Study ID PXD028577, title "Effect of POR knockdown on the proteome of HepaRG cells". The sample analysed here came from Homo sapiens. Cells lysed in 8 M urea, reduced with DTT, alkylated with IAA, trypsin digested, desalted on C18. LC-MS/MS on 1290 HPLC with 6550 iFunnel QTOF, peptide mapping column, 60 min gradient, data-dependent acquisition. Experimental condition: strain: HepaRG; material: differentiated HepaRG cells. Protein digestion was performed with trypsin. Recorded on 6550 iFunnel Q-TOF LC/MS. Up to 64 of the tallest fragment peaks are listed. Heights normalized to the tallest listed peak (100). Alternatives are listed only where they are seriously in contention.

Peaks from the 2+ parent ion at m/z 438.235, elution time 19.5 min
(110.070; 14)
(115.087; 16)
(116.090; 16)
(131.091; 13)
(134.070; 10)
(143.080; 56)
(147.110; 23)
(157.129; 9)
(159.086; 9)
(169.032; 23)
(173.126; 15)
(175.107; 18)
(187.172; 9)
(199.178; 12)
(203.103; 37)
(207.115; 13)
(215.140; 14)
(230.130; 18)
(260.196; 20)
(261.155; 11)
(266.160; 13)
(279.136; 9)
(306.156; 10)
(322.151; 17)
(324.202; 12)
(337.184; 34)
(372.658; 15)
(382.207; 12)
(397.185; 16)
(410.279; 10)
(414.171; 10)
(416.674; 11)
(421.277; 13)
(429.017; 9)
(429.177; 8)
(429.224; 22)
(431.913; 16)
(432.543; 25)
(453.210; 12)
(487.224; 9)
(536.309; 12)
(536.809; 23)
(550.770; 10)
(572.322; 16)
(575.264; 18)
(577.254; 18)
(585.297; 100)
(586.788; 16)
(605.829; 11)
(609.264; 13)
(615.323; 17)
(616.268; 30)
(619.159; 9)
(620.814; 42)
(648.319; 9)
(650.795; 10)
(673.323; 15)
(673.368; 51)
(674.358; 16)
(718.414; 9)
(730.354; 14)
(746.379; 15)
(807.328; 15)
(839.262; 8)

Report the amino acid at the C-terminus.
Lysine (K)

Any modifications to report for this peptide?
No, none.

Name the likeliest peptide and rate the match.
- TTHFELK (very likely)

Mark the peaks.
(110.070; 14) H immonium
(115.087; 16) ?
(116.090; 16) ?
(131.091; 13) ?
(134.070; 10) ?
(143.080; 56) ?
(147.110; 23) y1+
(157.129; 9) ?
(159.086; 9) ?
(169.032; 23) ?
(173.126; 15) ?
(175.107; 18) a2+
(187.172; 9) ?
(199.178; 12) ?
(203.103; 37) b2+
(207.115; 13) ?
(215.140; 14) ?
(230.130; 18) ?
(260.196; 20) y2+
(261.155; 11) ?
(266.160; 13) ?
(279.136; 9) ?
(306.156; 10) ?
(322.151; 17) b3-H2O+
(324.202; 12) ?
(337.184; 34) y5++
(372.658; 15) ?
(382.207; 12) ?
(397.185; 16) ?
(410.279; 10) ?
(414.171; 10) ?
(416.674; 11) ?
(421.277; 13) ?
(429.017; 9) ?
(429.177; 8) ?
(429.224; 22) parent-H2O++
(431.913; 16) ?
(432.543; 25) ?
(453.210; 12) ?
(487.224; 9) b4+
(536.309; 12) y4+
(536.809; 23) ?
(550.770; 10) ?
(572.322; 16) ?
(575.264; 18) ?
(577.254; 18) ?
(585.297; 100) ?
(586.788; 16) ?
(605.829; 11) ?
(609.264; 13) ?
(615.323; 17) ?
(616.268; 30) b5+
(619.159; 9) ?
(620.814; 42) ?
(648.319; 9) ?
(650.795; 10) ?
(673.323; 15) ?
(673.368; 51) y5+
(674.358; 16) ?
(718.414; 9) ?
(730.354; 14) ?
(746.379; 15) ?
(807.328; 15) ?
(839.262; 8) ?